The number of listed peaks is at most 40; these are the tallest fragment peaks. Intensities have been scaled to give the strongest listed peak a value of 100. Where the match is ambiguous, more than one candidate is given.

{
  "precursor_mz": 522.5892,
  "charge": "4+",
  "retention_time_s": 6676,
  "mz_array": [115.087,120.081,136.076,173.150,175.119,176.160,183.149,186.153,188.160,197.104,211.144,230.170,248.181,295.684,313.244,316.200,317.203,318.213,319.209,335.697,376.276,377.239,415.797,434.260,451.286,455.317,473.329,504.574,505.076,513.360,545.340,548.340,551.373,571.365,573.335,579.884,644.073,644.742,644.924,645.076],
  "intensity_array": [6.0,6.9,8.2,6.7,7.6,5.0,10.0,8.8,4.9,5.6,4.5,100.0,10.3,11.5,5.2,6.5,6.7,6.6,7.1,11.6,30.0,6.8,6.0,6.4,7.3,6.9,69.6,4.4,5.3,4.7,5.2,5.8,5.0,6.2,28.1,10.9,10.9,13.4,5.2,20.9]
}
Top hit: (tmt)-FGRP(ox)LLGATVK(tmt)PK(tmt)
Probability correct: 70%
Annotated peaks:
m/z 120.081: immonium F
m/z 230.170: intact tag
m/z 295.684: b3^2+
m/z 376.276: y1
m/z 377.239: b1
m/z 415.797: y3^2+
m/z 434.260: b2
m/z 455.317: y2-H2O
m/z 473.329: y2
m/z 551.373: y6^2+
m/z 571.365: b12^3+
m/z 573.335: b3-NH3
m/z 579.884: y7^2+

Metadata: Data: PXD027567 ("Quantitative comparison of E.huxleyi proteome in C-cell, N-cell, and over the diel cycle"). Species of origin: Emiliania huxleyi. The protease used was trypsin. Instrument and fragmentation method: Q Exactive HF, HCD.